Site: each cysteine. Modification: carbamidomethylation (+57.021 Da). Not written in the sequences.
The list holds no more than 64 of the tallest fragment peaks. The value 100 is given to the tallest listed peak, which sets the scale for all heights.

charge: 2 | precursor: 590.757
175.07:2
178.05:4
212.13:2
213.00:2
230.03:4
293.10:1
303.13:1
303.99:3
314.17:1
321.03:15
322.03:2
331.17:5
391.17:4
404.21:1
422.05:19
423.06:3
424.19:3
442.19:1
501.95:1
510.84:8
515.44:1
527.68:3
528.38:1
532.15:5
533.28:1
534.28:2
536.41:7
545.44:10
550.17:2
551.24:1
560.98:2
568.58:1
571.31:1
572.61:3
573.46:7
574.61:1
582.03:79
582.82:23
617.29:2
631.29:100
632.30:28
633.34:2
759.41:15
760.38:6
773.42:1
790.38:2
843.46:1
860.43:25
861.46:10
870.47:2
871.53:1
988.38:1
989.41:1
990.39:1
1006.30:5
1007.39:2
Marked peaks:
391.17: y3 +SER
534.28: y4 +E[Methyl]
631.29: y5 +P
759.41: y6 +K
860.43: y7 +T
510.84: y8++ +C
321.03: b2 +CC
422.05: b3 +T
550.17: b4 +K
1006.30: b8
532.15: b4-H2O
582.03: prec-H2O++
423.06: b3 13C
533.28: b4-H2O 13C
551.24: b4 13C
632.30: y5 13C
760.38: y6 13C
861.46: y7 13C
1007.39: b8 13C
Interpretation: CCTKPE[Methyl]SER 90%
Calculated mass: 1179.5012 Da | Cleavages seen: 7 of 8 | Organism: Bos taurus

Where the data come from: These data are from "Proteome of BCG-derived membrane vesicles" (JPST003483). Sample origin: Mycobacterium tuberculosis variant bovis BCG. Protein digestion was performed with trypsin. Spectra from LTQ Orbitrap Velos Pro. Low-resolution MS/MS; allow 0.5 m/z on fragment masses.